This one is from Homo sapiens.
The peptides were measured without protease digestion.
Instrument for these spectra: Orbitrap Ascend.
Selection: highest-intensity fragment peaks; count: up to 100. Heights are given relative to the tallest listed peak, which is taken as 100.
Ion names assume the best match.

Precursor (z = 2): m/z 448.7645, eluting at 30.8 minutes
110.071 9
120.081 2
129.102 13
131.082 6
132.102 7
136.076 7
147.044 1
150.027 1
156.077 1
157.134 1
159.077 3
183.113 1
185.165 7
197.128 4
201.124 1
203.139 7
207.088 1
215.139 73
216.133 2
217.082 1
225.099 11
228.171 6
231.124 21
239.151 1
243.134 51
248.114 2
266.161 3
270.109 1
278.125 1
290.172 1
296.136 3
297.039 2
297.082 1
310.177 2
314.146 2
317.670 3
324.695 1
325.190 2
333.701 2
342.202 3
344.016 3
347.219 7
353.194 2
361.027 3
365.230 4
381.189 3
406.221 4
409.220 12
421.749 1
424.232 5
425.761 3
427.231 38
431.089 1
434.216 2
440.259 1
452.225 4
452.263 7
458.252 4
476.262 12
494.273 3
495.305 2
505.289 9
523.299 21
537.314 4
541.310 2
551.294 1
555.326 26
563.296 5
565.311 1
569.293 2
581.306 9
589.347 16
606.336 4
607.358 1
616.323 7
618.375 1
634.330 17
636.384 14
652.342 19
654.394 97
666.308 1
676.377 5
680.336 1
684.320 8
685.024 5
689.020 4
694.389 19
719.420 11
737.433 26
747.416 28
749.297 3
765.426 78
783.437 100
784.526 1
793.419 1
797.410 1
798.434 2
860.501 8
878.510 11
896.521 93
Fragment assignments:
y1 +L	132.102
y2 +A	203.139
y3 +S	290.172
y4 +H	427.231
y5 +K	555.326
y6 +V	654.394
y7 +E	783.437
b2 +IE	243.134
b3 +V	342.202
b5 +KH	607.358
b6 +S	694.389
b7 +A	765.426
y4-H2O	409.220
y5-H2O	537.314
y6-H2O	636.384
b5-H2O	589.347
b6-H2O	676.377
b7-H2O	747.416
a2	215.139
a7	737.433
precursor	896.521
internal SA-CO	131.082
internal SA	159.077
internal HS-H2O	207.088
internal HS	225.099
internal VK	228.171
internal KH	266.161
internal HSA-H2O	278.125
internal HSA	296.136
internal KHS	353.194
internal VKH	365.230
internal KHSA	424.232
internal VKHS	452.263
internal EVKH	494.273
H immonium	110.071
Ranked matches: {"IEVKHSAL": "confident"}
PTMs: none; Chemical formula: C40H69N11O12; Calculated mass: 895.5127 Da; Precursor error: +1.9 ppm; Bonds covered: 7 of 7; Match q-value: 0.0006; Protein match: von Willebrand factor (VWF, P04275); Residues: 2005-2012; Species: Homo sapiens; Observed mass: 895.514 Da; Order taken from the database: none